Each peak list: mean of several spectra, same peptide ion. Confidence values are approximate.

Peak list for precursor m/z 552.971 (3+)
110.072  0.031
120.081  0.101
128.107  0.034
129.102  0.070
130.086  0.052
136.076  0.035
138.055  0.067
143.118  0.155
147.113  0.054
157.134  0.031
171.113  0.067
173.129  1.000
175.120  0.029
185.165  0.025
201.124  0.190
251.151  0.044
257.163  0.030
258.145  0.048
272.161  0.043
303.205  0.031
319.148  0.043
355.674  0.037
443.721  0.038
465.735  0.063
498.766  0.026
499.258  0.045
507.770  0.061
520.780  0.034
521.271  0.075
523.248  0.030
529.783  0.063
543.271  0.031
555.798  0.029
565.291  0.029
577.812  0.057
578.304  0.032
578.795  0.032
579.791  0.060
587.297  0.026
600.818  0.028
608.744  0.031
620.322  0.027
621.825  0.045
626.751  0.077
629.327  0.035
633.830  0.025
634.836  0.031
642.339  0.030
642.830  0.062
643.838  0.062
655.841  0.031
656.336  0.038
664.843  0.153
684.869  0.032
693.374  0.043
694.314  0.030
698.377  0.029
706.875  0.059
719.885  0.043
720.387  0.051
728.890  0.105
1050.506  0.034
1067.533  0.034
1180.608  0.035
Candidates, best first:
#1 SLAVLDTVFTALLQK + a potassium ion in place of a proton (+37.956 Da) (site open) - probable, 90%
Source protein: 3-dehydroquinate synthase (aroB, P07639)
Location: 77-91
Organism: Escherichia coli
Assigned peaks:
110.072  0.031 <?>
120.081  0.101 <immonium F>
128.107  0.034 <?>
129.102  0.070 <y1-H2O>
130.086  0.052 <y1-NH3>
136.076  0.035 <?>
138.055  0.067 <?>
143.118  0.155 <internal AV-CO>
147.113  0.054 <y1>
157.134  0.031 <?>
171.113  0.067 <internal AV>
173.129  1.000 <a2>
175.120  0.029 <?>
185.165  0.025 <?>
201.124  0.190 <b2>
251.151  0.044 <?>
257.163  0.030 <y2-H2O>
258.145  0.048 <y2-NH3>
272.161  0.043 <b3>
303.205  0.031 <?>
319.148  0.043 <?>
355.674  0.037 <?>
443.721  0.038 <?>
465.735  0.063 <?>
498.766  0.026 <?>
499.258  0.045 <?>
507.770  0.061 <?>
520.780  0.034 <?>
521.271  0.075 <?>
523.248  0.030 <?>
529.783  0.063 <?>
543.271  0.031 <?>
555.798  0.029 <?>
565.291  0.029 <?>
577.812  0.057 <?>
578.304  0.032 <y10-H2O++>
578.795  0.032 <y10-NH3++>
579.791  0.060 <?>
587.297  0.026 <y10++>
600.818  0.028 <?>
608.744  0.031 <?>
620.322  0.027 <?>
621.825  0.045 <?>
626.751  0.077 <?>
629.327  0.035 <?>
633.830  0.025 <?>
634.836  0.031 <y11-H2O++>
642.339  0.030 <?>
642.830  0.062 <?>
643.838  0.062 <y11++>
655.841  0.031 <?>
656.336  0.038 <?>
664.843  0.153 <?>
684.869  0.032 <y12-NH3++>
693.374  0.043 <y12++>
694.314  0.030 <?>
698.377  0.029 <?>
706.875  0.059 <?>
719.885  0.043 <y13-H2O++>
720.387  0.051 <y13-NH3++>
728.890  0.105 <y13++>
1050.506  0.034 <?>
1067.533  0.034 <b10-H2O>
1180.608  0.035 <?>

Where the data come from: Material from Escherichia coli was analysed. Fragmentation = HCD.